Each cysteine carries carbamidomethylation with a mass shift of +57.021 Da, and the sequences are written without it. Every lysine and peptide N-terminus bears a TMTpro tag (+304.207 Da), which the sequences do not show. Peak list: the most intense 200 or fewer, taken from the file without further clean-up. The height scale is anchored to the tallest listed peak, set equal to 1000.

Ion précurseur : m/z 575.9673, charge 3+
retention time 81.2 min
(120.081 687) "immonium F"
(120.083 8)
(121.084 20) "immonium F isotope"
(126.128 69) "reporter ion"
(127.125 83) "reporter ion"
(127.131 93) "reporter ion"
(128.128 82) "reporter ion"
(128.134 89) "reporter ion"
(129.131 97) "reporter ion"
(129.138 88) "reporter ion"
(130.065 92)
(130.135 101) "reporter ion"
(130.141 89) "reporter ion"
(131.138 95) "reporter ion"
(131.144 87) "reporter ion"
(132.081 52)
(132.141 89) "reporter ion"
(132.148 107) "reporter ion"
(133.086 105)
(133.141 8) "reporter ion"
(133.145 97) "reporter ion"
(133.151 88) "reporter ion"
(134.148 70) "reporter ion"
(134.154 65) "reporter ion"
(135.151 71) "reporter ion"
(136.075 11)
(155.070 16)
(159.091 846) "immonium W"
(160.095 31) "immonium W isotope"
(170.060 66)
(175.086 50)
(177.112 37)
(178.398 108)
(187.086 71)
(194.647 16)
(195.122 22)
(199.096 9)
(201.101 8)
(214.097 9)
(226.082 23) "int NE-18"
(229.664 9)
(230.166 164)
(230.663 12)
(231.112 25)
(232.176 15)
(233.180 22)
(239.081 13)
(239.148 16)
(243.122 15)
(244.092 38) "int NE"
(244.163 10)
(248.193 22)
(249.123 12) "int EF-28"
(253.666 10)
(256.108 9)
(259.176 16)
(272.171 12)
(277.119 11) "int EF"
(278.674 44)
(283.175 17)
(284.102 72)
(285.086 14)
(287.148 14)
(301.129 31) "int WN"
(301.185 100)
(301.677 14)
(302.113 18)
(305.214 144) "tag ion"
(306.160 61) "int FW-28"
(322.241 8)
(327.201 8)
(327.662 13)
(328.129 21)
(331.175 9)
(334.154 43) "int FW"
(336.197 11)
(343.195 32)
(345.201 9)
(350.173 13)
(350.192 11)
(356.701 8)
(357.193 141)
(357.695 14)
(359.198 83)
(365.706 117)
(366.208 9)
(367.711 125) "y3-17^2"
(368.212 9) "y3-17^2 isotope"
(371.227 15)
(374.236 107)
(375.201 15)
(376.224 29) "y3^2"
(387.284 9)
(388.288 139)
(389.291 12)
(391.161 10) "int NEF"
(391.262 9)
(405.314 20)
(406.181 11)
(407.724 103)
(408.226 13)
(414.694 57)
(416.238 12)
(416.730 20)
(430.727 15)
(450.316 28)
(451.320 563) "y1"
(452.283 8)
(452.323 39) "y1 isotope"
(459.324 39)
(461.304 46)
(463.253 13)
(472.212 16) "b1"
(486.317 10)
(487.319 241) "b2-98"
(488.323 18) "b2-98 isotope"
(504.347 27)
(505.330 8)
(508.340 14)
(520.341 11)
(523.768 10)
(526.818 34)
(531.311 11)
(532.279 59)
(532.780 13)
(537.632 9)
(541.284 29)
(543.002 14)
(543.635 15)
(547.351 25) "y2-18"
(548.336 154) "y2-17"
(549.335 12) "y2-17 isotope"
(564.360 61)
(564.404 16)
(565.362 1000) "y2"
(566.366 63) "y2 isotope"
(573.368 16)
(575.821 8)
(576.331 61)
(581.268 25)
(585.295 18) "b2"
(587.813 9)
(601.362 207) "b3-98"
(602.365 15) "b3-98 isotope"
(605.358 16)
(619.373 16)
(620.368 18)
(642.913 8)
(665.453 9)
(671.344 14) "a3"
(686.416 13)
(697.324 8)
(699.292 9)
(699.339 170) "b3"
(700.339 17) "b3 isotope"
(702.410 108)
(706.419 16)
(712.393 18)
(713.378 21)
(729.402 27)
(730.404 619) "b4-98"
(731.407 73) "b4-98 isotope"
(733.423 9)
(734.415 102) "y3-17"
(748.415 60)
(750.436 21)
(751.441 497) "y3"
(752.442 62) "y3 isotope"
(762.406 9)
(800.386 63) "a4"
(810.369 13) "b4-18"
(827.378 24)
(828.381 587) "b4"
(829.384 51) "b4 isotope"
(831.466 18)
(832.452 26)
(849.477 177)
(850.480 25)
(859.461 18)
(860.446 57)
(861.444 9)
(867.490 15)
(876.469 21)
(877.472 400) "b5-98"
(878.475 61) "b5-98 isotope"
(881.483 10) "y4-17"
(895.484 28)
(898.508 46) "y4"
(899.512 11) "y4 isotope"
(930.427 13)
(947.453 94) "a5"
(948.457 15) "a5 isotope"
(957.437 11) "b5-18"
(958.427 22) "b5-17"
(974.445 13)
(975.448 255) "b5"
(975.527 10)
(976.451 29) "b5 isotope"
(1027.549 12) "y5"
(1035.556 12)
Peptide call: S(+79.97)INEFWNK - confident
Calculated mass: 1724.8784 Da
Share of listed intensity explained: 71%
Bond coverage: 7 of 7
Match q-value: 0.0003
Protein's organism: Homo sapiens
Observed mass: 1724.880 Da
Order not fixed by the main ion series: none

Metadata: Organism: Homo sapiens. Sample details: extract: phosphopeptide enrichment (Fe-NTA). Protease for the digest: trypsin. Precursors were fragmented using HCD; instrument: Orbitrap Fusion Lumos.